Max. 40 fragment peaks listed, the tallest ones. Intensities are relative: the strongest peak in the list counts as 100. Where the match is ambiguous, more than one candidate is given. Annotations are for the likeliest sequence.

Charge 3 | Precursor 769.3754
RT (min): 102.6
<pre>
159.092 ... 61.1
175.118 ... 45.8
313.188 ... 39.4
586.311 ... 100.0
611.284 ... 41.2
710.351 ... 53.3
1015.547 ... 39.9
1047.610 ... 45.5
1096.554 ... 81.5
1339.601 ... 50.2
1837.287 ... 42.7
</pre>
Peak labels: 175.118 = y1 | 611.284 = y4 | 710.351 = y5 | 1339.601 = y10 | 586.311 = b5 | 1096.554 = b10 | 159.092 = immonium W
First choice: NRPFAPQGVEWDQAVAYW(+15.99)R 40%
Measured neutral mass: 2305.104 Da

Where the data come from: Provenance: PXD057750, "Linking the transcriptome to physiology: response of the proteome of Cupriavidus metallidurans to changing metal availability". The sample was taken from Cupriavidus metallidurans CH34. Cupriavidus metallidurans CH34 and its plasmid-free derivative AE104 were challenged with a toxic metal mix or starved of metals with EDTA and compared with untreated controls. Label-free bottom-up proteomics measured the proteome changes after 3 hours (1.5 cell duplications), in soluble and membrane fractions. Experimental condition: medium: Tris-buffered mineral salt medium with sodium gluconate. Digestion: trypsin. Tandem mass spectra were obtained on Orbitrap Exploris 480 by means of HCD fragmentation.